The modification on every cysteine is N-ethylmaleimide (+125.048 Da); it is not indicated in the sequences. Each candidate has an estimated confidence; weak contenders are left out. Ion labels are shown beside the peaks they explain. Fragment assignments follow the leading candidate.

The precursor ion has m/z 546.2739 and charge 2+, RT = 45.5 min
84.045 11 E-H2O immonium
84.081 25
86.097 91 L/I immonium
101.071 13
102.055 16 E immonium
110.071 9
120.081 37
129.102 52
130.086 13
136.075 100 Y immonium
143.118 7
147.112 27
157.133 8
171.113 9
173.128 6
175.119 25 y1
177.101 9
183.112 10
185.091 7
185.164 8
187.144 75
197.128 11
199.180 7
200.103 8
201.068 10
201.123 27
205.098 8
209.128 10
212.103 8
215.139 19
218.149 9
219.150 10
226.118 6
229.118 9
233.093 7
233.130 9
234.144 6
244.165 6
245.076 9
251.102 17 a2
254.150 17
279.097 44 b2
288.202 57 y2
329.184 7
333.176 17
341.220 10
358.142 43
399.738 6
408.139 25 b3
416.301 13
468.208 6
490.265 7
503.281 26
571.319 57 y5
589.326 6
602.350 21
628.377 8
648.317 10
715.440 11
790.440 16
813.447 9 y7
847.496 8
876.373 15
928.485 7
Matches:
* YDEIPADLR: high
Modified residues: none; Monoisotopic mass: 1090.5295 Da; Precursor error: +3.4 ppm; Cleavages seen: 5 of 8; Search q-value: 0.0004; Observed mass: 1090.533 Da; Order not fixed by the main ion series: Y1-D2, P5-D7

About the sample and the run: This sample is of Rattus norvegicus origin. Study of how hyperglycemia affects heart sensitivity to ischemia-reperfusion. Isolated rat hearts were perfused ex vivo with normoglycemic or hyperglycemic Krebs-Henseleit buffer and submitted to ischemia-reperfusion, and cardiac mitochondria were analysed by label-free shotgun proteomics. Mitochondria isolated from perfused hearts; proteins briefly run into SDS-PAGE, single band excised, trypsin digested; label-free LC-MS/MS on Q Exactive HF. Sample details: material: cardiac mitochondria; treatment: ex vivo ischemia-reperfusion; medium: hyperglycemic Krebs-Henseleit buffer. The peptides come from proteins digested with trypsin. Instrument of acquisition: Q Exactive HF.